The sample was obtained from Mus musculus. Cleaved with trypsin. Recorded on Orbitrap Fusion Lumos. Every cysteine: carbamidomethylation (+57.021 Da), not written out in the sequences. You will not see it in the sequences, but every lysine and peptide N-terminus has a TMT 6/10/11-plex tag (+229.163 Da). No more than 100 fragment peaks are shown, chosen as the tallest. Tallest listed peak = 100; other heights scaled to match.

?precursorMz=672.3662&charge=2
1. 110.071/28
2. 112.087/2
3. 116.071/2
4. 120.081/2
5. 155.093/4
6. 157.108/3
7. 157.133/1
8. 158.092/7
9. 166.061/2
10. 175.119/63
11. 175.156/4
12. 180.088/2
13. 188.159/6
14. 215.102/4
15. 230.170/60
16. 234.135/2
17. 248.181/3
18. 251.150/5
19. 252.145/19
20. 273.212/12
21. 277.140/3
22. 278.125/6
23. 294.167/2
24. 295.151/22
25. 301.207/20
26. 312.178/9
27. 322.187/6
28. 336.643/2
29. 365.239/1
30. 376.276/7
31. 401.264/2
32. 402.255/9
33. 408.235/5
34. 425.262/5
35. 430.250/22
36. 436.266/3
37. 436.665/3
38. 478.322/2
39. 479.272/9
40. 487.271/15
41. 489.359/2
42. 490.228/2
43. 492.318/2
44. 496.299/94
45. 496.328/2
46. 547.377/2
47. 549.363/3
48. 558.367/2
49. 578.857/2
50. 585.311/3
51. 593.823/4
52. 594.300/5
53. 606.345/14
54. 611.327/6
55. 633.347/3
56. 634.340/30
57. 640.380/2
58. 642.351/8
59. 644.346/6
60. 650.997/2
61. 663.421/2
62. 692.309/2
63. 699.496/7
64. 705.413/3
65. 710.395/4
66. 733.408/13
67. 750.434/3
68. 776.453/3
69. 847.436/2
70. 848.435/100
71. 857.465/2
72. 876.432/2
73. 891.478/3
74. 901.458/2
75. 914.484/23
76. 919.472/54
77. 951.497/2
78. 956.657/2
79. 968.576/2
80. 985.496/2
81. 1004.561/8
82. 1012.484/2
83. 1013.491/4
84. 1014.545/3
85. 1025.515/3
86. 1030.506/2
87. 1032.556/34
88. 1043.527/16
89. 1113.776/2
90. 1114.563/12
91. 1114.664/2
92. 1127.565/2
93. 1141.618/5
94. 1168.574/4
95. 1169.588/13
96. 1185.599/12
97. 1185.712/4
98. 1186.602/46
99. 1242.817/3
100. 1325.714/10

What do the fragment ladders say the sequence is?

The precursor at m/z 672.3662, charge 2+, has a neutral mass of 1342.718 Da.

y series (read from the C-terminus; start 19.018, water plus a proton):
y1 175.119: +156.101 = R
y2 312.178: +137.059 = H
y3 425.262: +113.084 = L/I
y4 496.299: +71.037 = A
y5 611.327: +115.028 = D
y6 710.395: +99.068 = V
y7 857.465: +147.070 = F
y8 914.484: +57.019 = G
y9 1043.527: +129.043 = E
The whole peptide (MH+) lies 300.20 above the last y ion, matching A with the terminal +229.16

b ladder as read from the N-terminus, with a proton (1.007) as the base:
b1 301.207: +300.200 = A with the terminal +229.16
b2 430.250: +129.043 = E
b3 487.271: +57.021 = G
b4 634.340: +147.069 = F
b5 733.408: +99.068 = V
b6 848.435: +115.027 = D
b7 919.472: +71.037 = A
b8 1032.556: +113.084 = L/I
What is left from the last b ion to MH+ less water: 293.16 = tentatively H + R, order unknown

The matched peptide is AEGFVDALHR, calculated mass 1342.720 Da. The masses do not tell L from I, so that choice is not read from the ladders.

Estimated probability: 0.99
Fragment matches:
848.435 b6
496.299 y4
175.119 y1
230.170 cleaved tag
919.472 b7
1032.556 b8
634.340 b4
110.071 imm. H
914.484 y8
430.250 b2
295.151 y2-17
301.207 b1
1043.527 y9
487.271 b3
606.345 a4
733.408 b5
273.212 a1
312.178 y2
479.272 y4-17
402.255 a2
1004.561 a8
158.092 y1-17
322.187 ALH internal
611.327 y5
408.235 y3-17
594.300 y5-17
425.262 y3
251.150 LH internal
710.395 y6
215.102 VD internal
891.478 a7
585.311 b9^2+
705.413 a5
1025.515 y9-18
1014.545 b8-18
157.108 y1-18
112.087 imm. R-17
120.081 imm. F
857.465 y7
901.458 b7-18
294.167 y2-18